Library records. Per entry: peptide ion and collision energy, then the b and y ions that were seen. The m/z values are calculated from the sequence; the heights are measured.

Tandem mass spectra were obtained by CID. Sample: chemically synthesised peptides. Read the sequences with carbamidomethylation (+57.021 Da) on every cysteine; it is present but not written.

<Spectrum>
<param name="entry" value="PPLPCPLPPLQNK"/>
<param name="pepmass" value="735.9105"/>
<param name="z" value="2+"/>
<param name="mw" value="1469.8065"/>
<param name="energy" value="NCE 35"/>
<mz>261.156 308.197 389.214 405.248 405.250 502.298 533.789 565.280 582.316 599.351 638.858 662.333 687.384 696.404 775.417 809.488 872.470 906.541 969.523 1066.571 1082.607 1163.624 1210.665 1276.708 1324.708 1373.761</mz>
<intensity>790 1276 338 260 260 284 339 1204 1499 912 740 502 706 7603 10000 232 855 2416 153 248 3052 5278 2488 444 688 57</intensity>
<annotation>"y2" "b3" "y3" "y7++" "b4" "y4" "y9++" "b5" "y10++" "y5" "y11++" "b6" "y12++" "y6" "b7" "y7" "b8" "y8" "b9" "y9" "b10" "y10" "b11" "y11" "b12" "y12"</annotation>
</Spectrum>

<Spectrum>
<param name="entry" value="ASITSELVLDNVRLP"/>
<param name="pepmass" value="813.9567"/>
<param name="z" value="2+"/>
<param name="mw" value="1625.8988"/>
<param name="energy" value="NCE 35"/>
<mz>229.155 272.160 373.208 385.256 460.240 484.324 584.340 589.283 598.367 627.856 678.380 699.883 702.367 713.394 734.922 756.425 778.438 801.435 826.478 914.519 925.547 1029.546 1038.631 1143.589 1167.673 1242.658 1254.705 1355.753 1398.759 1468.837 1511.843</mz>
<intensity>115 11 113 1848 27 642 18 147 1884 28 90 10000 421 2399 137 3821 32 543 2059 1111 954 756 435 543 122 1904 137 55 2527 2 1226</intensity>
<annotation>"y2" "b3" "b4" "y3" "b5" "y4" "y10++" "b6" "y5" "y11++" "y12++" "b13++" "b7" "y6" "y13++" "b14++" "y14++" "b8" "y7" "b9" "y8" "b10" "y9" "b11" "y10" "b12" "y11" "y12" "b13" "y13" "b14"</annotation>
</Spectrum>

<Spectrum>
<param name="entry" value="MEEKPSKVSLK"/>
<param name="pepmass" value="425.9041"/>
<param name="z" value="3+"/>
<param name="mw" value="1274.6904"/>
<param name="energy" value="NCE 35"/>
<mz>147.113 223.652 260.197 261.090 287.700 308.144 331.216 347.229 351.660 379.742 390.133 415.707 443.790 446.297 465.242 508.311 508.758 518.228 565.300 572.832 574.392 615.281 661.424 702.313 758.477 830.408 886.572 1016.508</mz>
<intensity>234 86 82 1682 40 11 24 434 37 435 367 486 1120 820 223 5664 5664 192 1490 10000 2180 69 68 62 1100 36 25 50</intensity>
<annotation>"y1" "y4++" "y2" "b2" "y5++" "b5++" "y6++" "y3" "b6++" "y7++" "b3" "b7++" "y8++" "y4" "b8++" "y9++" "b9++" "b4" "b10++" "y10++" "y5" "b5" "y6" "b6" "y7" "b7" "y8" "b9"</annotation>
</Spectrum>

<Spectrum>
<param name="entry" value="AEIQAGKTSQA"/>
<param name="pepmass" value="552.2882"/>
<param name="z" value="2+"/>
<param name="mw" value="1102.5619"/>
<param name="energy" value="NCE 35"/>
<mz>201.087 218.114 296.158 305.146 314.171 395.706 400.219 406.193 442.230 443.735 452.248 507.764 513.267 534.288 570.288 591.310 662.347 698.383 790.405 799.431 886.463 903.489 1014.521 1032.532</mz>
<intensity>2279 760 43 457 2383 824 477 1488 2450 1537 10000 7437 5640 2910 988 9316 7500 1923 4219 1254 2023 918 54 14</intensity>
<annotation>"b2" "y2" "y6++" "y3" "b3" "y8++" "b8++" "y4" "b4" "b9++" "y9++" "b10++" "b5" "y5" "b6" "y6" "y7" "b7" "y8" "b8" "b9" "y9" "b10" "y10"</annotation>
</Spectrum>

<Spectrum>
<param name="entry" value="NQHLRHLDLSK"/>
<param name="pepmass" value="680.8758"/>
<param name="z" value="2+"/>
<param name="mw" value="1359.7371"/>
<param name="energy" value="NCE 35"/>
<mz>234.145 243.109 288.174 325.180 347.229 380.168 393.710 450.252 462.256 493.252 507.765 559.825 564.307 575.340 607.823 649.353 712.399 786.412 868.500 899.496 981.584 1014.523 1118.643 1127.607 1214.639</mz>
<intensity>989 215 78 62 4749 952 289 414 2808 1825 7588 2401 4814 1516 3232 5005 1197 1688 1665 3586 1101 10000 1395 1431 981</intensity>
<annotation>"y2" "b2" "y5++" "b5++" "y3" "b3" "b6++" "b7++" "y4" "b4" "b8++" "y9++" "b9++" "y5" "b10++" "b5" "y6" "b6" "y7" "b7" "y8" "b8" "y9" "b9" "b10"</annotation>
</Spectrum>

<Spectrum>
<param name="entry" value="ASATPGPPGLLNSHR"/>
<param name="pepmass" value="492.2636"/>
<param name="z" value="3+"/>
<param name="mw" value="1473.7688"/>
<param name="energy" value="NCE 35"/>
<mz>156.593 159.076 175.119 200.109 230.114 257.130 312.178 331.161 370.214 398.725 399.210 428.214 447.251 485.235 495.778 513.253 524.288 572.815 582.288 623.339 626.337 650.836 658.857 679.341 702.373 736.362 739.421 796.442 849.446 893.495 962.531 1047.569 1076.573</mz>
<intensity>6 218 46 40 96 45 49 2612 51 29 64 170 37 86 26 128 438 10000 38 1658 61 156 3176 12 205 19 58 14 4 13 3 6 9</intensity>
<annotation>"y2++" "b2" "y1" "y3++" "b3" "y4++" "y2" "b4" "y6++" "y7++" "y3" "b5" "y8++" "b6" "y9++" "y4" "y10++" "y11++" "b7" "y12++" "y5" "b14++" "y13++" "b8" "y14++" "b9" "y6" "y7" "b10" "y8" "b11" "y10" "b12"</annotation>
</Spectrum>

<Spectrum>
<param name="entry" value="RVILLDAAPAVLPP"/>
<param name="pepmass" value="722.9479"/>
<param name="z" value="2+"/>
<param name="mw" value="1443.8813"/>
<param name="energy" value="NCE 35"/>
<mz>213.123 256.177 326.207 369.261 391.250 425.276 482.345 496.313 560.348 593.366 595.429 616.890 664.403 665.416 710.456 735.440 781.493 850.467 852.530 949.583 963.551 1020.620 1076.635 1119.688 1232.772 1329.825</mz>
<intensity>1708 125 559 299 327 169 270 330 1847 1700 790 3667 6704 10000 787 371 237 190 1213 35 65 231 48 1333 9604 1072</intensity>
<annotation>"y2" "b2" "y3" "b3" "b7++" "y4" "b4" "y5" "b11++" "y6" "b5" "b12++" "y7" "b13++" "b6" "y8" "b7" "y9" "b8" "b9" "y10" "b10" "y11" "b11" "b12" "b13"</annotation>
</Spectrum>

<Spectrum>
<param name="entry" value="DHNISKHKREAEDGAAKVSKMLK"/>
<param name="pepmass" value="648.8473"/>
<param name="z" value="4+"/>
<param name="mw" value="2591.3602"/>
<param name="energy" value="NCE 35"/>
<mz>184.072 196.122 202.793 232.454 235.816 253.093 260.170 260.197 278.140 278.514 284.130 302.193 325.872 348.177 353.220 367.136 383.222 391.237 417.267 426.236 452.786 480.220 482.580 488.305 492.929 516.815 519.332 544.963 558.805 563.608 567.252 574.329 587.661 606.364 629.986 633.347 638.850 663.008 674.369 676.046 695.347 705.433 723.366 734.717 742.751 778.397 780.765 780.879 816.092 816.941 826.452 832.406 833.528 844.909 880.427 880.988 904.565 944.475 949.517 960.501 975.602 994.009 1013.565 1032.623 1037.525 1101.572 1113.623 1116.602 1147.650 1170.644 1223.635 1276.693 1316.682 1445.724 1560.751</mz>
<intensity>14 31 35 22 330 2052 305 305 96 96 147 55 146 147 370 922 166 516 451 219 795 862 191 532 123 5176 699 527 205 1251 1382 1356 1636 3809 1555 3286 509 1125 439 906 692 6196 2186 1541 2335 4314 10000 10000 7041 5811 623 524 1083 1643 4456 4456 707 567 439 246 405 205 139 458 266 173 77 125 77 86 17 33 6 12 16</intensity>
<annotation>"b3++" "y3++" "y5+++" "b6+++" "y6+++" "b2" "y4++" "y2" "b7+++" "y7+++" "b5++" "y8+++" "y9+++" "b6++" "y6++" "b3" "y11+++" "y3" "y7++" "y12+++" "y8++" "b4" "b12+++" "y9++" "y14+++" "y10++" "y4" "y15+++" "b9++" "b15+++" "b5" "y11++" "y16+++" "y5" "b17+++" "y17+++" "y12++" "b18+++" "y13++" "y18+++" "b6" "y6" "b12++" "b20+++" "y20+++" "b21+++" "y21+++" "b13++" "b22+++" "y15++" "y22+++" "b7" "y7" "b15++" "b16++" "y16++" "y8" "b17++" "y17++" "b8" "y9" "b18++" "y18++" "y10" "b19++" "b20++" "y20++" "b9" "y11" "y21++" "b22++" "y12" "b11" "b12" "b13"</annotation>
</Spectrum>

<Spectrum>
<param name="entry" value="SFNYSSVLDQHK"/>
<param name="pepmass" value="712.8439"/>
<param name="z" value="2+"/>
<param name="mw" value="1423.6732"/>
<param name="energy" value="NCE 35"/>
<mz>235.108 284.172 349.151 370.208 412.230 457.241 512.214 527.257 538.772 595.794 599.246 639.791 640.341 669.328 686.278 739.410 785.346 826.442 898.430 913.474 1013.457 1076.537 1141.516 1190.580 1278.575</mz>
<intensity>520 469 1250 25 1188 347 1611 3708 562 7803 773 195 5020 1335 923 2233 700 5283 558 10000 627 3413 230 1720 1077</intensity>
<annotation>"b2" "y2" "b3" "y6++" "y3" "y8++" "b4" "y4" "y9++" "y10++" "b5" "b11++" "y5" "y11++" "b6" "y6" "b7" "y7" "b8" "y8" "b9" "y9" "b10" "y10" "b11"</annotation>
</Spectrum>

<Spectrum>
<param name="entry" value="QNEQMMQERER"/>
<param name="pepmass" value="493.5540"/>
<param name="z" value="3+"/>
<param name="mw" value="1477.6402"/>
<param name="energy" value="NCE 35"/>
<mz>175.119 230.635 243.109 295.156 304.162 359.186 372.151 424.706 460.263 490.226 500.210 554.255 588.250 589.305 618.777 631.250 652.772 675.798 717.364 762.291 848.404 1019.392</mz>
<intensity>721 509 341 1069 255 4937 573 10000 603 803 57 4072 26 115 5347 161 142 1837 132 49 58 11</intensity>
<annotation>"y1" "y3++" "b2" "y4++" "y2" "y5++" "b3" "y6++" "y3" "y7++" "b4" "y8++" "b9++" "y4" "y9++" "b5" "b10++" "y10++" "y5" "b6" "y6" "b8"</annotation>
</Spectrum>

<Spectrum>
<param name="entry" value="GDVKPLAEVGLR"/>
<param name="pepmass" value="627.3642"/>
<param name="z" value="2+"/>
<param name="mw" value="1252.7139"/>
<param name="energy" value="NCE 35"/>
<mz>272.124 288.203 341.200 345.224 400.219 427.758 444.293 483.766 491.806 497.272 540.308 541.340 573.336 598.854 610.356 644.373 681.393 757.457 810.436 854.509 909.504 966.525 982.604 1079.609 1081.673</mz>
<intensity>77 36 3 123 84 644 449 52 1102 95 30 5103 228 73 187 349 107 224 232 10000 70 32 138 71 9</intensity>
<annotation>"b3" "y2" "b7++" "y3" "b4" "y8++" "y4" "b10++" "y9++" "b5" "b11++" "y10++" "y5" "y11++" "b6" "y6" "b7" "y7" "b8" "y8" "b9" "b10" "y9" "b11" "y10"</annotation>
</Spectrum>

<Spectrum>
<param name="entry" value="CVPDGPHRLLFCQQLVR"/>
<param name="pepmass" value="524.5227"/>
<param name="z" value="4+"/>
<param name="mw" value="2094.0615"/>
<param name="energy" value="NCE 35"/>
<mz>175.119 258.169 260.106 274.187 307.145 322.198 357.159 382.534 387.271 402.213 431.557 444.924 460.214 472.186 475.747 484.901 490.610 515.330 516.756 527.587 529.208 532.289 570.273 573.298 580.310 588.832 612.661 626.260 643.389 645.684 666.882 726.847 735.412 763.319 790.877 803.419 812.449 854.906 869.962 911.448 918.489 919.420 950.488 960.982 1063.572 1145.588 1292.657</mz>
<intensity>128 46 1182 228 28 46 30 156 635 211 93 84 306 385 256 299 735 2430 997 4 49 31 433 239 137 118 10000 119 398 251 249 162 125 59 89 225 188 83 23 40 24 29 143 9 3 12 8</intensity>
<annotation>"y1" "y4++" "b2" "y2" "b8+++" "y5++" "b3" "b10+++" "y3" "y6++" "b11+++" "y10+++" "b8++" "b4" "y7++" "b12+++" "y11+++" "y4" "b9++" "b13+++" "b5" "y8++" "b14+++" "b10++" "y14+++" "y9++" "y15+++" "b6" "y5" "y16+++" "y10++" "b12++" "y11++" "b7" "b13++" "y6" "y13++" "b14++" "y14++" "b15++" "y15++" "b8" "y7" "b16++" "y8" "b10" "b11"</annotation>
</Spectrum>